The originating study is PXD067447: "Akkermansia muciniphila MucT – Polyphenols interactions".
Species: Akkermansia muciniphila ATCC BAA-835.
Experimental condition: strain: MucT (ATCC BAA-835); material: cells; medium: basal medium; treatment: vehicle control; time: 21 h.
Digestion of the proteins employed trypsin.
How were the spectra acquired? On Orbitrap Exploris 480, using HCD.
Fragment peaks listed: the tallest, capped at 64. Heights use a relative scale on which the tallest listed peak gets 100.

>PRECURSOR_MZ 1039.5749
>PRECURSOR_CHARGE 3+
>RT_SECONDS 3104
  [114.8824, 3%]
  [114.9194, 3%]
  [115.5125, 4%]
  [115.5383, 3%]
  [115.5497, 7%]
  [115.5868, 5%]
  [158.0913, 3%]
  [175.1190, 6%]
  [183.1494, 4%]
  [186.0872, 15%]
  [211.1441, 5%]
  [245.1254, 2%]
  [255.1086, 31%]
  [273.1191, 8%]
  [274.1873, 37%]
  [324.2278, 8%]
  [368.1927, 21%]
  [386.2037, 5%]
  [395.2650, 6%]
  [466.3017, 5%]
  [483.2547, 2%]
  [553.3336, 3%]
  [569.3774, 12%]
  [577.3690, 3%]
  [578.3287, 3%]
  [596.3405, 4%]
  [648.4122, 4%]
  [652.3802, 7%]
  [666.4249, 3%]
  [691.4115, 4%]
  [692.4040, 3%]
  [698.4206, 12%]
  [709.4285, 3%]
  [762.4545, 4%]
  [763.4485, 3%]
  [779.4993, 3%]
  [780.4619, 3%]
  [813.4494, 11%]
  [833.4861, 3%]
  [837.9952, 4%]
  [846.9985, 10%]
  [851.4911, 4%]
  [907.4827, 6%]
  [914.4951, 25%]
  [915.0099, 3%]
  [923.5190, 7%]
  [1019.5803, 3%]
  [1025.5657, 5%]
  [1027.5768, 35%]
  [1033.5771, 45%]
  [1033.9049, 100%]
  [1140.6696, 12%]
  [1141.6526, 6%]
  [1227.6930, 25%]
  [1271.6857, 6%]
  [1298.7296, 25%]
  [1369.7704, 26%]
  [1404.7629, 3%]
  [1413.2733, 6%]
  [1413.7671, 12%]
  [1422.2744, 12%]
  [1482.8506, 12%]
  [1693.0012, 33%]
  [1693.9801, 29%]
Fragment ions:
158.0913  y1-NH3
175.1190  y1
186.0872  int. AGG
274.1873  y2
324.2278  int. PIL
652.3802  y12++
813.4494  b7
907.4827  b16++
915.0099  y17-NH3++
923.5190  y17++
1033.5771  p-H2O+++
1033.9049  p-NH3+++
1271.6857  b11
1413.2733  b26-H2O++
1413.7671  b26-NH3++
1422.2744  b26++
What it could be:
1. AFPILRDLMVDRSALDRIIAAGGYIDVR (low)